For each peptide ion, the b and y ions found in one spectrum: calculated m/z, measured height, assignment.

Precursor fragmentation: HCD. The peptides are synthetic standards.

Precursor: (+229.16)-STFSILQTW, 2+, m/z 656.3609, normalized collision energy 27
205.097 20 y1
306.145 47 y2
418.250 1 b2
434.203 4 y3
547.287 2 y4
565.318 5 b3
652.350 26 b4
765.434 100 b5
878.518 82 b6
1006.577 67 b7
1107.625 15 b8

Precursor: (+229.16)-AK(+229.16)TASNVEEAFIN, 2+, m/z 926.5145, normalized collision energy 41
133.061 9 y1
246.145 6 y2
301.207 3 b1
516.316 84 b6++
565.850 45 b7++
630.372 100 b8++
658.465 5 b2
694.893 89 b9++
730.411 24 b10++
759.513 3 b3
830.550 4 b4
917.582 3 b5
1031.625 11 b6
1130.693 3 b7
1259.736 4 b8
1388.779 3 b9

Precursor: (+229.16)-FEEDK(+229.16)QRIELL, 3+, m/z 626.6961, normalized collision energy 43
132.102 33 y1
245.186 18 y2
377.239 53 b1
506.281 59 b2
554.308 91 b5++
564.869 91 y7++
618.337 57 b6++
622.382 11 y8++
635.324 34 b3
643.414 12 y5
686.904 11 y9++
750.351 100 b4
751.425 12 y10++
771.472 13 y6
817.451 9 b9++

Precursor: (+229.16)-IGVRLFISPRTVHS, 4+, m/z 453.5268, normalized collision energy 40
106.050 20 y1
243.109 11 y2
328.226 33 b4++
343.254 13 b1
384.768 14 b5++
400.276 29 b2
456.961 100 b10+++
458.303 43 b6++
490.643 51 b11+++
499.344 16 b3
514.845 18 b7++
523.666 16 b12+++
558.361 27 b8++
606.887 5 b9++
696.379 9 y6
734.923 5 y13++
783.411 4 y7

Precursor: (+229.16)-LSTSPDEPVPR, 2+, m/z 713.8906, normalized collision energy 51
175.119 80 y1
272.172 89 y2
343.254 55 b1
371.240 5 y3
430.286 43 b2
468.293 100 y4
531.334 36 b3
597.336 23 y5
618.366 45 b4
809.415 4 y7
830.446 55 b6
959.488 9 b7
1084.527 2 y10

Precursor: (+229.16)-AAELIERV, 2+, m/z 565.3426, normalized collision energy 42
118.086 3 y1
274.187 20 y2
301.207 19 b1
372.244 15 b2
403.230 3 y3
501.287 75 b3
506.803 6 b7++
516.314 100 y4
614.371 87 b4
629.398 12 y5
727.455 25 b5
758.441 4 y6
829.478 9 y7
856.498 17 b6